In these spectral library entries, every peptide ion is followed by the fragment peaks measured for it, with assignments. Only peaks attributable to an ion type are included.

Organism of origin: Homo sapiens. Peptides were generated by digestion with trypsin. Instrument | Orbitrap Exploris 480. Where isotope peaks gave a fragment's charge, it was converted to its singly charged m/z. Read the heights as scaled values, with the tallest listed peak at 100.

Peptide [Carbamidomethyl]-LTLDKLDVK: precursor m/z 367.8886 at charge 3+
"129.103","28" "y1-18"
"130.087","10" "y1-17"
"143.119","100" "a1"
"147.114","26" "y1"
"187.145","22" "internal TL-28"
"197.129","5" "internal TL-18"
"215.140","7" "internal TL"
"228.172","3" "y2-18"
"244.131","4" "internal DK"
"244.167","4" "a2"
"246.182","38" "y2"
"357.216","4" "internal LDK"
"361.210","5" "y3"
"420.232","5" "b7-17(2+)"
"472.239","6" "internal DKLD"
"602.393","9" "y5"
"717.418","38" "y6"
"830.502","28" "y7"
"931.550","22" "y8"
How sure: 85%